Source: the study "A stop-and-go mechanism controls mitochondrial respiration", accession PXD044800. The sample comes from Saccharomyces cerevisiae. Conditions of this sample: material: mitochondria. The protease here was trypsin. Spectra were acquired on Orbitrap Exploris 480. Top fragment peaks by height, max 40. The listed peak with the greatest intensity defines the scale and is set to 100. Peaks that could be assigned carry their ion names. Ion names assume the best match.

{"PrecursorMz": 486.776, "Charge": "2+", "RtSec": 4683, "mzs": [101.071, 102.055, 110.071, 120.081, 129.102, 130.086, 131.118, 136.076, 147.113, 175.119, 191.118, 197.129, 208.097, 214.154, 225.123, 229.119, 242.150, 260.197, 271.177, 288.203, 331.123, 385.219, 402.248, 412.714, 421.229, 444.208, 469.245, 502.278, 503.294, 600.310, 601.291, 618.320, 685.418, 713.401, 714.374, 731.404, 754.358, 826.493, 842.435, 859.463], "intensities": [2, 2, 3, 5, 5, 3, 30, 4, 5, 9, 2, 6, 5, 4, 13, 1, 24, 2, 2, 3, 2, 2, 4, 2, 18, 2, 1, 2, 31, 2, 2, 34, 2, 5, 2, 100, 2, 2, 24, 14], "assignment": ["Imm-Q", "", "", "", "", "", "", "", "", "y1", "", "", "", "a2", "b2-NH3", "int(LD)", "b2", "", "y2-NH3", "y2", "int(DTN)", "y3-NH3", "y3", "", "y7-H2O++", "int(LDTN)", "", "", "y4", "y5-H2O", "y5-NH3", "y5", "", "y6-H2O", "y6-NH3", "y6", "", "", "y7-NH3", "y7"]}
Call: LQLDTNLR, probability 99%
Modifications: none
Theoretical neutral mass: 971.5400 Da
Explained intensity: 78%
Cleavages seen: 7 of 7
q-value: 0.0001
Protein: Mitochondrial RNA-splicing protein MRS4 (MRS4, P23500)
Organism: Saccharomyces cerevisiae
Neutral mass: 971.537 Da
Order not shown by the fragments: none